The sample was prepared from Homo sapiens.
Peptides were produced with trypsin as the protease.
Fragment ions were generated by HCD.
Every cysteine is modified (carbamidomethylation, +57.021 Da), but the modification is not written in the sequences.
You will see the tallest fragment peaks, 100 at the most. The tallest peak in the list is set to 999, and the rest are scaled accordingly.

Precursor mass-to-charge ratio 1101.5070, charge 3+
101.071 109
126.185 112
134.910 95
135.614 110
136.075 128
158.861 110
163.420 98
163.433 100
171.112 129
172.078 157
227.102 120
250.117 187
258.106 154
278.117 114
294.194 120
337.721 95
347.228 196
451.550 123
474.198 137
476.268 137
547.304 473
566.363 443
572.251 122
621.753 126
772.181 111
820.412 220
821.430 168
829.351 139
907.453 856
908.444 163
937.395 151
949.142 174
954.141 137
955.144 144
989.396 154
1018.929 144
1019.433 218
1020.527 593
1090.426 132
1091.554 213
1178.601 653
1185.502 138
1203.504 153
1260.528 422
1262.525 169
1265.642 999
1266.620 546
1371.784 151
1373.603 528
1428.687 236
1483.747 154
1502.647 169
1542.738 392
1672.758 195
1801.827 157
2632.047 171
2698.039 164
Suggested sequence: EFSHAEQCLTGLQEENYSSALSCIAESLK isolated at M+1, 0.90
Mods: only the fixed ones | Monoisotopic mass: 3300.4915 Da | Share of listed intensity explained: 61% | Bonds covered: 16 of 28 | Protein match: Integrator complex subunit 7 (INTS7, Q9NVH2) | Protein positions: 567-595 | Order taken from the database: E1-A5, E6-Q7, C8-T10, Q13-E15, C23-I24, S27-K29
Fragment assignments:
101.07 → immonium Q
136.08 → immonium Y
171.11 → internal-GL
258.11 → internal-EQ
347.23 → y3
474.20 → internal-CIAE
476.27 → y4
547.30 → y5
572.25 → b5
621.75 → b11-H2O++
820.41 → y7
829.35 → b7
907.45 → y8
937.40 → b16++
1018.93 → b17++
1019.43 → b17++ iso1
1020.53 → y9
1091.55 → y10
1178.60 → y11
1185.50 → b10-H2O
1203.50 → b10
1260.53 → b11
1265.64 → y12
1373.60 → b12
1428.69 → y13
1542.74 → y14